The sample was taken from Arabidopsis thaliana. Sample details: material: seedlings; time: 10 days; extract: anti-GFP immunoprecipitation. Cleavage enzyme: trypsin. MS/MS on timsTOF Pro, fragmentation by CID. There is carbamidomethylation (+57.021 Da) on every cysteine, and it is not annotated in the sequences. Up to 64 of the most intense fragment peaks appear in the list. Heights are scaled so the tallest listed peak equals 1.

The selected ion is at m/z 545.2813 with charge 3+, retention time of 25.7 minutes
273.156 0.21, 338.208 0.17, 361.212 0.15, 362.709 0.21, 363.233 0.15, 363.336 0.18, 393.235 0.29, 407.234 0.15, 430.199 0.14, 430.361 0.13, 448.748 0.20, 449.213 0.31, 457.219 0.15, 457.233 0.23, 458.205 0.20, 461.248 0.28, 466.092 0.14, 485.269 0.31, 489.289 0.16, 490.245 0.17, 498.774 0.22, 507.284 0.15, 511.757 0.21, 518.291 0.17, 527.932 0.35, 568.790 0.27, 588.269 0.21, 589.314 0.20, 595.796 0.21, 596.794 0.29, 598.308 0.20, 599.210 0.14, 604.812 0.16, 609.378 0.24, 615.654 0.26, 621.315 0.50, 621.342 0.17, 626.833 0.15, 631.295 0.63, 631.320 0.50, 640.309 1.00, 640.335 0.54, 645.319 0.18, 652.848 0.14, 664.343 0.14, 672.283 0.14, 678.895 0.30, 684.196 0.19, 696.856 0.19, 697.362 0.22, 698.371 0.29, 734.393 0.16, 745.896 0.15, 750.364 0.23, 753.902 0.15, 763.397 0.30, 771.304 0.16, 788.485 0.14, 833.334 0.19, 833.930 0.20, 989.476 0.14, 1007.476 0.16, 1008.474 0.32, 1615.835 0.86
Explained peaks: 640.309 is y12++, 631.295 is y12-H2O++, 621.315 is y5+, 763.397 is y7+, 596.794 is y11++, 393.235 is y3+, 609.378 is b6-H2O+, 697.362 is y13++ 13C, 273.156 is internal SGK, 696.856 is y13++, 338.208 is b3-NH3+, 490.245 is y4-NH3+, 1007.476 is y9+, 430.199 is internal GKED
Suggested sequence: QLISGKEDAANNFAR [90%]
Modifications: none | Explained intensity: 29% | Bonds covered: 7 of 14 | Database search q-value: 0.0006 | Peptide ends: one end was not made by the enzyme | Residues whose order the peaks leave open: Q1-L2, G5-K6, E7-D8, F13-R15